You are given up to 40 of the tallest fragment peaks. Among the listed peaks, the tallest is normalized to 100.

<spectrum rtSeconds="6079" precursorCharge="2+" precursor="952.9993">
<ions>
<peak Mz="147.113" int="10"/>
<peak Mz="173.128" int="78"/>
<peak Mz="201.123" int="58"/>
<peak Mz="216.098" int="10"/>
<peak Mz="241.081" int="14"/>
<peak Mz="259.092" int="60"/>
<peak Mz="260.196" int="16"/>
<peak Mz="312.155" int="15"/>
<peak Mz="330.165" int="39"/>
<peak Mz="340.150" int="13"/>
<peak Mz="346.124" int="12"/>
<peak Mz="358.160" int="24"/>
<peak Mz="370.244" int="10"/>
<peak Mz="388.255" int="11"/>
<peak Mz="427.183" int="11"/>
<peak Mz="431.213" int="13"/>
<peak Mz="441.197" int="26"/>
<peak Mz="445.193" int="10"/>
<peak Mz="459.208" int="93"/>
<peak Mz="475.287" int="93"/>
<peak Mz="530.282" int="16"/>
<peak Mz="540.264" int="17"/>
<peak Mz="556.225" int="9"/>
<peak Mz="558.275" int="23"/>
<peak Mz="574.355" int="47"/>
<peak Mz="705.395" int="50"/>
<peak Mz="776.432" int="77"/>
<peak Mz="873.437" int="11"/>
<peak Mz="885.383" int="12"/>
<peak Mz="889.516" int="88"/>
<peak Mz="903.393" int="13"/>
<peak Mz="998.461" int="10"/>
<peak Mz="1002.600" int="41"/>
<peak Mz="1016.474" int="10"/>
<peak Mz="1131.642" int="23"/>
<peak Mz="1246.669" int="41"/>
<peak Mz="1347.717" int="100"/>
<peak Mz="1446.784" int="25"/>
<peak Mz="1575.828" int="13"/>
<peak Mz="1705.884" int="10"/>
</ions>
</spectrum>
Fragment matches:
ion	m/z
y1 +K	147.113
y2 +I	260.196
y3 +Q	388.255
y4 +S	475.287
y5 +V	574.355
y6 +M	705.395
y7 +A	776.432
y8 +L	889.516
y9 +I	1002.600
y10 +E	1131.642
y11 +D	1246.669
y12 +T	1347.717
y13 +V	1446.784
y14 +E	1575.828
b2 +SI	201.123
b3 +E	330.165
b4 +E	459.208
b5 +V	558.275
b8 +TDE	903.393
b9 +I	1016.474
y3-H2O	370.244
b3-H2O	312.155
b4-H2O	441.197
b5-H2O	540.264
b8-H2O	885.383
b9-H2O	998.461
a2	173.128
a4	431.213
a5	530.282
internal SQ	216.098
internal EE-H2O	241.081
internal EE	259.092
internal EEV-H2O	340.150
internal TDE	346.124
internal EEV	358.160
internal EVTD	445.193
Likeliest peptide: SIEEVTDEILAMVSQIK
Est. probability: 0.99
Alternative assignments: none
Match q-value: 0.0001 | Neutral mass: 1903.984 Da

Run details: organism=Staphylococcus aureus. Cleavage enzyme: trypsin. Instrument: Q Exactive.